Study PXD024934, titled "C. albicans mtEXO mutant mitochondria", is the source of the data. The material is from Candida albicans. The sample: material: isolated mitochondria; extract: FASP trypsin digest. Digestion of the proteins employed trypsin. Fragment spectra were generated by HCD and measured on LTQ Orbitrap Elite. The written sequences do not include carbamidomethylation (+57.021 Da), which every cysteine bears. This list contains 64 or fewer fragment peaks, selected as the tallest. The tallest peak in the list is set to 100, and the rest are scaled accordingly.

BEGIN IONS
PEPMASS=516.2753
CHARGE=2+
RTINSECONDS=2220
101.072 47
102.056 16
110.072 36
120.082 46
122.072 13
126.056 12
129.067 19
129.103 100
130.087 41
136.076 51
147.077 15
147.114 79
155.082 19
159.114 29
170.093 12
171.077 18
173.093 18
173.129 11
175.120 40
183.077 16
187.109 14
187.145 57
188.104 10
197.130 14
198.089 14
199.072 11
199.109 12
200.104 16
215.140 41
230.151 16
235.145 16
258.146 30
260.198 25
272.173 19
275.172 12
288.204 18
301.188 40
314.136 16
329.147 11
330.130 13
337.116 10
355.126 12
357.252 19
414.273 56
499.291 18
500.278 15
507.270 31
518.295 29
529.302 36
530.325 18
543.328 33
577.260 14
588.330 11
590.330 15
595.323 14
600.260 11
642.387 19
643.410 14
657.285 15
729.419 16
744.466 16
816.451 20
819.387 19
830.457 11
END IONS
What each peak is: y1+ +K at 147.114 | y2+ +L at 260.198 | y3+ +P at 357.252 | y4+ +G at 414.273 | y5+ +D at 529.302 | y6+ +L at 642.387 | y7+ +S at 729.419 | y8+ +S at 816.451 | y1-H2O+ at 129.103 | y1-NH3+ at 130.087 | b2-H2O+ at 198.089 | b2-NH3+ at 199.072 | b7-H2O+ at 657.285 | a1+ at 101.072 | a2+ at 188.104 | prec-H2O++ at 507.270
Matches:
#1 QSSSLDGPLK: high, 99%
Modified residues: none; Calculated monoisotopic mass: 1030.5295 Da; Bonds covered: 8 of 9; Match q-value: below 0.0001; From protein: Carboxylic ester hydrolase (CAALFM_C203140CA, A0A1D8PGT1); Residues: 509-518; Species: Candida albicans; Measured neutral mass: 1030.536 Da; Order taken from the database: Q1-S2